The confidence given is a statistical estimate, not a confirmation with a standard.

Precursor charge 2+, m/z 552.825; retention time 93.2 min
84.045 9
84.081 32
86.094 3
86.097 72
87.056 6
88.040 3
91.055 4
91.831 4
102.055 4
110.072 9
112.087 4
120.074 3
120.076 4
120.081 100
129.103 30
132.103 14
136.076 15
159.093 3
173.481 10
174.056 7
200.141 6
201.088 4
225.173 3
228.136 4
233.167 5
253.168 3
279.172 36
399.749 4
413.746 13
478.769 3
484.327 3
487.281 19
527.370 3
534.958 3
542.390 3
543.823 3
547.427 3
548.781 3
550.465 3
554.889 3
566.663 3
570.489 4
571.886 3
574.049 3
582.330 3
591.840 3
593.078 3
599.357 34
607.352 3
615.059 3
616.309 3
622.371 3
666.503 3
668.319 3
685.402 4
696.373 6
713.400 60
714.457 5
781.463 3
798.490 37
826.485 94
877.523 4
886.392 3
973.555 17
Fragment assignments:
132.103  y1
279.172  y2
484.327  b4
599.357  b5
713.400  b6
826.485  b7
413.746  b7++
973.555  b8
487.281  b8++
253.168  b2-NH3
582.330  b5-NH3
696.373  b6-NH3
478.769  b8-NH3++
685.402  a6
798.490  a7
543.823  precursor-H2O++
200.141  NI-CO internal
228.136  NI internal
86.097  imm(L/I)
87.056  imm(N)
88.040  imm(D)
112.087  imm(R-NH3)
120.081  imm(F)
Peptide call: RLTLDNIFL, 98%
Theoretical neutral mass: 1103.6339 Da
Share of listed intensity explained: 71%
Backbone bonds with an ion: 5 of 8
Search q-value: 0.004
Species: Homo sapiens
Observed mass: 1103.635 Da
Order taken from the database: R1-L4

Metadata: Origin (species): Homo sapiens. Experimental condition: run type: fraction series; strain: SK-N-MC expressing HLA-A*02:01; material: cells; health: Ewing sarcoma; treatment: interferon gamma; dose: 100 IU/mL; time: 24 h; extract: HLA class I peptides (bb7.2 immunoprecipitation); fraction: 10. Was there a digestion step? No, the peptides were measured without protease treatment. Tandem mass spectra were obtained on Orbitrap Fusion by means of HCD fragmentation.